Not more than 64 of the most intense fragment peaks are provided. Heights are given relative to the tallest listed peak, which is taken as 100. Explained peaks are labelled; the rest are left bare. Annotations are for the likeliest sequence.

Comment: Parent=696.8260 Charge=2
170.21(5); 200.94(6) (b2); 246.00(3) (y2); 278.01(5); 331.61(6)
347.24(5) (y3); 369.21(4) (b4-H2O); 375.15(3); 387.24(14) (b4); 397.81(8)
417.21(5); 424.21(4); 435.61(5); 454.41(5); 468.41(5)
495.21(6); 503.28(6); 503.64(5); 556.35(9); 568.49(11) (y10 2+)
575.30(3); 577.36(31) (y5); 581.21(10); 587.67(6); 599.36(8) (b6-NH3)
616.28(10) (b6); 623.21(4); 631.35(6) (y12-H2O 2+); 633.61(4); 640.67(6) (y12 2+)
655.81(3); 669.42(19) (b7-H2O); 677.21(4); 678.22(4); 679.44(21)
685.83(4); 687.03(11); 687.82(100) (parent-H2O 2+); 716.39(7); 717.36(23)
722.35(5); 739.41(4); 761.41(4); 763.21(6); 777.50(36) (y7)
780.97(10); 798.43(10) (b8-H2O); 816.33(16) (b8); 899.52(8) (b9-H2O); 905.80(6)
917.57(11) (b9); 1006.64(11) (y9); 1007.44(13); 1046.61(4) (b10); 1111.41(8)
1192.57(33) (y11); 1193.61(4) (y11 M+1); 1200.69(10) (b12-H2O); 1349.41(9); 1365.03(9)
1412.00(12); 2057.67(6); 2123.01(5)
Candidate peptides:
* ISGETQAETETAR - 0.99
Mods: none; Formula: C55H93N17O25; Calculated monoisotopic mass: 1391.6529 Da; Mass error: -11.1 ppm; Intensity explained: 57%; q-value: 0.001; Taxon: Desulfonema magnum; Residues the ladder does not order: T5-Q6, A7-E8, A12-R13

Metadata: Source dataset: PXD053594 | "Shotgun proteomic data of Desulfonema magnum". The sample material stems from Desulfonema magnum str. Montpellier. Sample conditions: material: cells; medium: fumarate; extract: whole-cell lysate, in-solution tryptic digest (shotgun). The sample was digested using trypsin. For these measurements the instrument was Bruker Daltonics amaZon series. Fragment m/z values are accurate only to about 0.5.